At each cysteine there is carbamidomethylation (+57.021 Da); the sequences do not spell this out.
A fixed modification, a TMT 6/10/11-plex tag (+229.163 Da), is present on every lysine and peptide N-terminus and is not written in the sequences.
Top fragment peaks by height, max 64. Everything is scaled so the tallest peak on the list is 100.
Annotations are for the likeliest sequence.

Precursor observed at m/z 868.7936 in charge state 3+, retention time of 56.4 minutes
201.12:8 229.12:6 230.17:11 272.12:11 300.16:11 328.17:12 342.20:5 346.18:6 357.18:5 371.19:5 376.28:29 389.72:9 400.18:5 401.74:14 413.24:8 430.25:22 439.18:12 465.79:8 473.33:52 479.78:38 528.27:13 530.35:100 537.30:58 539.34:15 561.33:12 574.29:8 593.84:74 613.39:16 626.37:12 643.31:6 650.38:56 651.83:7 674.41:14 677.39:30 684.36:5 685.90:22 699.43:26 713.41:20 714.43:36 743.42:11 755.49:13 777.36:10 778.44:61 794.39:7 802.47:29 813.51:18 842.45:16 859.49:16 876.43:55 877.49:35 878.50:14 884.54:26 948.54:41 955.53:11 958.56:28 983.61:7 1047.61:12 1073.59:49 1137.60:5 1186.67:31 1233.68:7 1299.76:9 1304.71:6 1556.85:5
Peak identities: 230.17 (intact tag); 376.28 (y1); 539.34 (y2); 626.37 (y3); 713.41 (y4); 777.36 (b5); 842.45 (y5); 876.43 (b6); 955.53 (y6)
Shortlist:
1. ESMEAVPFTVESLLESSYK 0.90
PTMs: only the fixed ones; Elemental formula: C111[13C]8H188N22[15N]2O38S; Calculated mass: 2603.3446 Da; Precursor error: +5.5 ppm; Intensity explained: 14%; Protein's organism: Rattus norvegicus; Measured neutral mass: 2603.359 Da; Residues the ladder does not order: E1-A5, P7-L13

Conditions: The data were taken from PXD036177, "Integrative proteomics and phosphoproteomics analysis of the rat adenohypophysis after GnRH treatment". The sample derives from Rattus norvegicus. Adenohypophysis lysed in 8 M urea, reduced, alkylated, trypsin digested, TMT labelled, high-pH reverse-phase fractionated, IMAC phosphopeptide enrichment; EASY-nLC 1200 nanoLC coupled to Q Exactive HF-X, DDA, MaxQuant. The proteins were cleaved with trypsin. The experiment used HCD for fragmentation.